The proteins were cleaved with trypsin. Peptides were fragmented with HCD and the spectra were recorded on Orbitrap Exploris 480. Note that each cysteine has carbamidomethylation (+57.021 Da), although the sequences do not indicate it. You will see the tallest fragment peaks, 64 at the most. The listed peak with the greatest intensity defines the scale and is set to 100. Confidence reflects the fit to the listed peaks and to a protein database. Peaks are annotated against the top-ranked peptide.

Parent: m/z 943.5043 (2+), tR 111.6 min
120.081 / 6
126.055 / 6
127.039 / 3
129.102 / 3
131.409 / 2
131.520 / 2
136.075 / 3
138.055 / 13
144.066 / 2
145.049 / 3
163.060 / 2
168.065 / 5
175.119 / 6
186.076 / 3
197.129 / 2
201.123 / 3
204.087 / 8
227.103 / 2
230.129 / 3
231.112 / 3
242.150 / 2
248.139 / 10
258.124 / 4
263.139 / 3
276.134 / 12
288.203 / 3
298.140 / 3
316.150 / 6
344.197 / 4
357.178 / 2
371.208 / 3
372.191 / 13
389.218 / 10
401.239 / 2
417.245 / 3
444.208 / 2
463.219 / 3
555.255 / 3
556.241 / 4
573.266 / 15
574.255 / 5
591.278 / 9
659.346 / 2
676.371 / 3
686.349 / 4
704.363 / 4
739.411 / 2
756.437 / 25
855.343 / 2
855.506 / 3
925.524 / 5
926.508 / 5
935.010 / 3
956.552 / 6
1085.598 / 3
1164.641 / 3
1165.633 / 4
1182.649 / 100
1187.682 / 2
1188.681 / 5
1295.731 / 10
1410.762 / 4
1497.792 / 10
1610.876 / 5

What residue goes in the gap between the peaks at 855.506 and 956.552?
For a gap of 101.046, the match is threonine (T), with residue mass 101.048.

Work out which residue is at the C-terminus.
Arginine, R.

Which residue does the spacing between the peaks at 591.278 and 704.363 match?
For a gap of 113.085, the match is leucine or isoleucine (L/I), with residue mass 113.084.

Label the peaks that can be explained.
175.119 -> y1 | 756.437 -> y7 | 855.506 -> y8 | 956.552 -> y9 | 1085.598 -> y10 | 1182.649 -> y11 | 1295.731 -> y12 | 1410.762 -> y13 | 1497.792 -> y14 | 1610.876 -> y15 | 276.134 -> b2 | 389.218 -> b3 | 591.278 -> b5 | 704.363 -> b6 | 739.411 -> y7-NH3 | 1164.641 -> y11-H2O | 258.124 -> b2-H2O | 371.208 -> b3-H2O | 372.191 -> b3-NH3 | 573.266 -> b5-H2O | 574.255 -> b5-NH3 | 686.349 -> b6-H2O | 248.139 -> a2 | 676.371 -> a6 | 197.129 -> internal-VP | 201.123 -> internal-LS | 227.103 -> internal-PE | 298.140 -> internal-LSD-H2O | 316.150 -> internal-LSD | 463.219 -> internal-FLSD | 120.081 -> F immonium

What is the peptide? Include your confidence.
QFLSDIPETVPLSAVNR, 99%

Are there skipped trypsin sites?
Zero missed sites.

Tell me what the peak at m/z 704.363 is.
The ion b6 accounts for m/z 704.363: the first 6 residues (QFLSDI), charge 1+.

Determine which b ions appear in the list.
b2, b3, b5 and b6.

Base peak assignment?
That peak, m/z 1182.649, is y11: the last 11 residues (PETVPLSAVNR), charge 1+.